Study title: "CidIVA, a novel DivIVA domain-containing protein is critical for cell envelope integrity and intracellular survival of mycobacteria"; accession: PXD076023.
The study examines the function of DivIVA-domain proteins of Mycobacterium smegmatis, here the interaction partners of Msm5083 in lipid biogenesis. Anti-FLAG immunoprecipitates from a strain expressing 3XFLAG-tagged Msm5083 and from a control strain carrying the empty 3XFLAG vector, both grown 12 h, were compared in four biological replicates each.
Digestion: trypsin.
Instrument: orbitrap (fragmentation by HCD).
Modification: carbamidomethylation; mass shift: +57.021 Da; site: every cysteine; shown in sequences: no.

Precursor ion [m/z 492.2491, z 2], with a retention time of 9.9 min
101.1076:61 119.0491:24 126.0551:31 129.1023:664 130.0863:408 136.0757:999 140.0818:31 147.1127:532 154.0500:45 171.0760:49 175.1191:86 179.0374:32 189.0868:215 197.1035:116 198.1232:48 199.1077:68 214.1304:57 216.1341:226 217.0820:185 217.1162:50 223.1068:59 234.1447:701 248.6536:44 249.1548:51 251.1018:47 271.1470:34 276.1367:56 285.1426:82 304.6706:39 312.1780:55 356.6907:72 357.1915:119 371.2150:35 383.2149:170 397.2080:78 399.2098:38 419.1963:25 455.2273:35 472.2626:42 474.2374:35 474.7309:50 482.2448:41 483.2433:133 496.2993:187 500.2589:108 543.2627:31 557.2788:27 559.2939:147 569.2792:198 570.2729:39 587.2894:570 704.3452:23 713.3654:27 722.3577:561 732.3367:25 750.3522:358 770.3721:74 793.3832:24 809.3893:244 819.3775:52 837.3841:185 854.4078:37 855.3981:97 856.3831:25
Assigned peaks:
- 147.11: y1
- 234.14: y2
- 397.21: y3
- 770.37: y8
- 214.13: b2
- 399.21: b5
- 500.26: b6
- 587.29: b7
- 750.35: b8
- 837.38: b9
- 419.20: b9 2+
- 129.10: y1-H2O
- 130.09: y1-NH3
- 216.13: y2-H2O
- 217.12: y2-NH3
- 455.23: y9-NH3 2+
- 197.10: b2-NH3
- 482.24: b6-H2O
- 569.28: b7-H2O
- 285.14: b7-H2O 2+
- 732.34: b8-H2O
- 819.38: b9-H2O
- 371.22: a5
- 472.26: a6
- 559.29: a7
- 722.36: a8
- 809.39: a9
- 483.24: prec-H2O 2+
- 171.08: int(TS-H2O)
- 189.09: int(TS)
- 223.11: int(SY-CO)
- 251.10: int(SY)
- 101.11: immonium K
- 136.08: immonium Y
Putative IDs:
  GRGGATSYSK 0.99
Molecular formula: C40H66N14O15
Monoisotopic mass: 982.4832 Da
Intensity explained: 80%
Measured neutral mass: 982.484 Da
Residues whose order the peaks leave open: G1-R2, G3-A5